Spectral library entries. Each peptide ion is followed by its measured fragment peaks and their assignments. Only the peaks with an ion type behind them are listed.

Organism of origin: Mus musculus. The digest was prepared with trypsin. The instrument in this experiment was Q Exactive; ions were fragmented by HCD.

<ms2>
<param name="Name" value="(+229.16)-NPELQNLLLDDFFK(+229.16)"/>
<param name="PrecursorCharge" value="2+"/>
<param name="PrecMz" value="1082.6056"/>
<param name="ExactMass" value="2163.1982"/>
<MZ>230.170 344.213 376.276 120.081 670.413 570.309 316.219 785.440 523.345 925.495 542.314 227.103 683.392 900.468 811.453 1013.549 1038.577 1126.635 199.108</MZ>
<I>1.00 0.66 0.58 0.45 0.36 0.31 0.25 0.17 0.17 0.14 0.11 0.11 0.11 0.09 0.09 0.08 0.08 0.06 0.05</I>
<assignment>"cleaved tag" "b1" "y1" "immonium F" "y3" "b3" "a1" "y4" "y2" "b6" "a3" "internal PE" "b4" "y5" "b5" "y6" "b7" "y7" "internal PE-CO"</assignment>
</ms2>
Chance of being right: 99%